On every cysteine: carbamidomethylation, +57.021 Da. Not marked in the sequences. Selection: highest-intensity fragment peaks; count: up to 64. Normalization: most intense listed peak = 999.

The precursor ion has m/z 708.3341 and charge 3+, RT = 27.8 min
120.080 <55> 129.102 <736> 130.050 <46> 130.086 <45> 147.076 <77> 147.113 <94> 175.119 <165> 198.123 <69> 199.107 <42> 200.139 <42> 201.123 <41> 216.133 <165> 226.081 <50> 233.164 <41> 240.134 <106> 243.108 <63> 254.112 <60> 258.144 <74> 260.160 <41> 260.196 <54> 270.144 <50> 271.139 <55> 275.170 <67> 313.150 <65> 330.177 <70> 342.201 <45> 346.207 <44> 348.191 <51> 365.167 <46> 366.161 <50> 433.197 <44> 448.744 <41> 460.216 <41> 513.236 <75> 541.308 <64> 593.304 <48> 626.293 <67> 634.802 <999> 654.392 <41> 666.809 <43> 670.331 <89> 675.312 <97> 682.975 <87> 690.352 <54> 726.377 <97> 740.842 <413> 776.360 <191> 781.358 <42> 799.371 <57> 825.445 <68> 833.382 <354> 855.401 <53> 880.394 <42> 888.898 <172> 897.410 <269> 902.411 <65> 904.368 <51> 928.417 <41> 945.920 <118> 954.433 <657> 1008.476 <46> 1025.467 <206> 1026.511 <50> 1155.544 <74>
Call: SKNQNAPDSRPEENFFSR
Probability: 0.99
PTMs: none | Chemical formula: C89H135N29O32 | Protein match: Regulator of nonsense transcripts 2 (UPF2, Q9HAU5) | Protein positions: 146-163 | Organism: Homo sapiens | Order taken from the database: S1-K2, P7-D8, S9-R10, N14-S17
What each peak is:
120.08	F immonium
175.12	y1+
198.12	b2-H2O+
199.11	b2-NH3+
216.13	b2+
243.11	internal NQ
313.15	b3-NH3+
330.18	b3+
513.24	y8++
626.29	b6-NH3+
634.80	y10++
670.33	y5+
740.84	y12++
776.36	y13++
781.36	y6-H2O+
799.37	y6+
833.38	y14++
855.40	b8+
888.90	y15-NH3++
897.41	y15++
928.42	y7+
945.92	y16-NH3++
954.43	y16++
1025.47	y8+

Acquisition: Taxonomy: Homo sapiens. Experimental condition: clinical group: histologically normal; time: fetal; material: heart; extract: basic reversed-phase peptide fractionation; method: basic reversed-phase fractionation, LTQ Orbitrap Elite; fraction: 13. Proteins were proteolysed with trypsin. Fragmentation | HCD.